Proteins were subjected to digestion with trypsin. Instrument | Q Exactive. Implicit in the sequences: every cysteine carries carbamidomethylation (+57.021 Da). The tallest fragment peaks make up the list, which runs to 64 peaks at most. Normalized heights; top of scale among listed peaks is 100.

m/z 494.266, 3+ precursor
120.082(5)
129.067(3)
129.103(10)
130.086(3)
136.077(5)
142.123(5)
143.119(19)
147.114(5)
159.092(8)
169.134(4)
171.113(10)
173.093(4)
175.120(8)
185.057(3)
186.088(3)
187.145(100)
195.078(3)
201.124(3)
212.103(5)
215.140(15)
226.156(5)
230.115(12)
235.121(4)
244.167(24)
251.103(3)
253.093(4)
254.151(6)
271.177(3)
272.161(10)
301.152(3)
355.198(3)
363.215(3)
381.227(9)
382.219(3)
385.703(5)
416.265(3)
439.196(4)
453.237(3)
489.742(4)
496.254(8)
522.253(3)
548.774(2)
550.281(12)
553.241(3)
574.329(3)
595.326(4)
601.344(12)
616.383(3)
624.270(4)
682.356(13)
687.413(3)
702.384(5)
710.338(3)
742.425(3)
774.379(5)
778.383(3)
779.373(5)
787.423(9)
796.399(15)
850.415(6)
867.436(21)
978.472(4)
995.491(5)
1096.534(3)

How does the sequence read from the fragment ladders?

With a charge of 3+, the precursor at m/z 494.266 amounts to 1479.776 Da as a neutral molecule.

We read the y series from the C-terminus, starting from water plus a proton (19.018):
y1 147.114: +128.096 = K
y2 244.167: +97.053 = P
y3 381.227: +137.060 = H
y4 496.254: +115.027 = D
y5 595.326: +99.072 = V
y6 682.356: +87.030 = S
y7 796.399: +114.043 = N
y8 867.436: +71.037 = A
y9 995.491: +128.055 = Q
y10 1096.534: +101.043 = T
Going from the last y ion to the whole peptide (MH+): 384.25 = a gap, not read here

With a proton (1.007) as the starting point, the b ladder from the N-terminus reads:
b2 215.140: +214.133 = maybe L/I + T; order not shown
b3 272.161: +57.021 = G

Across the two ladders, b 272.161 to the complement of y 1096.534: 113.10 = L/I

Together the steps give (214.133 Da)GLTQANSVDHPK, with each open stretch written as its mass. Each L may be isoleucine.

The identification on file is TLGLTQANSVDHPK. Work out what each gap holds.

TL accounts for the 214.133 gap (calc. 214.132).
The whole peptide comes to 1479.768 Da, against 1479.776 measured.

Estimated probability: 99%
Annotation: y1 (147.114) | y2 (244.167) | y3 (381.227) | y4 (496.254) | y5 (595.326) | y6 (682.356) | y7 (796.399) | y8 (867.436) | y9 (995.491) | y10 (1096.534) | y10++ (548.774) | b2 (215.140) | b3 (272.161) | y1-H2O (129.103) | y1-NH3 (130.086) | y2-H2O (226.156) | y3-H2O (363.215) | y7-H2O (778.383) | y7-NH3 (779.373) | y8-NH3 (850.415) | y9-NH3 (978.472) | y9-NH3++ (489.742) | b3-H2O (254.151) | a2 (187.145) | internal LG-CO (143.119) | internal LG (171.113) | internal AN (186.088) | internal TQ-H2O (212.103) | internal TQ (230.115) | internal HP (235.121) | internal DH (253.093) | internal TQA (301.152) | internal SVDH (439.196)